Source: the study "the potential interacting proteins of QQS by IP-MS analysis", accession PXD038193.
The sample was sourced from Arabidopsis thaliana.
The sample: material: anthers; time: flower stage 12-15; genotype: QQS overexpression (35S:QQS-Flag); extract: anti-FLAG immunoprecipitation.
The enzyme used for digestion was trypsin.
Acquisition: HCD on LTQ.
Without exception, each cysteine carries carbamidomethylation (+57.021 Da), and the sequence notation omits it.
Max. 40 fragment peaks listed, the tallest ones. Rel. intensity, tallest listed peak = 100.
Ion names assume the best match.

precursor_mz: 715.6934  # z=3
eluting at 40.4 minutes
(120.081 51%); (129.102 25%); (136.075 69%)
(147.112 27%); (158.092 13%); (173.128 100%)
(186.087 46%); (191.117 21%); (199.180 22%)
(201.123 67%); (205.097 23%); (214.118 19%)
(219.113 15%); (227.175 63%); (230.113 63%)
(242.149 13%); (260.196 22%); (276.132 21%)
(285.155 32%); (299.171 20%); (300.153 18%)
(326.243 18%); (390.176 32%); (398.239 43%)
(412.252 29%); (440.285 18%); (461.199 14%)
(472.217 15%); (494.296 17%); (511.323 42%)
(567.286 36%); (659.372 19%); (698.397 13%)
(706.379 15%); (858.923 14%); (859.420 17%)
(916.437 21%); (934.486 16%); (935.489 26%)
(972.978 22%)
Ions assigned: {"147.112": "y1 +K", "260.196": "y2 +L", "659.372": "y7", "858.923": "y18^2+", "916.437": "y19^2+ +D", "972.978": "y20^2+ +L", "201.123": "b2 +SL", "129.102": "y1-18", "173.128": "a2", "285.155": "GVAG internal", "859.420": "y18^2+ iso1"}
Leading candidate: SLLDSGDGNGDKDVIGVAGDLK
Estimated probability: 0.90
Modified residues: none
Calculated monoisotopic mass: 2144.0597 Da
Error: -0.6 ppm
Explained intensity: 31%
Cleavages seen: 6 of 21
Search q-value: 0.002
Precursor neutral mass: 2144.058 Da
Specificity: one end was not made by the enzyme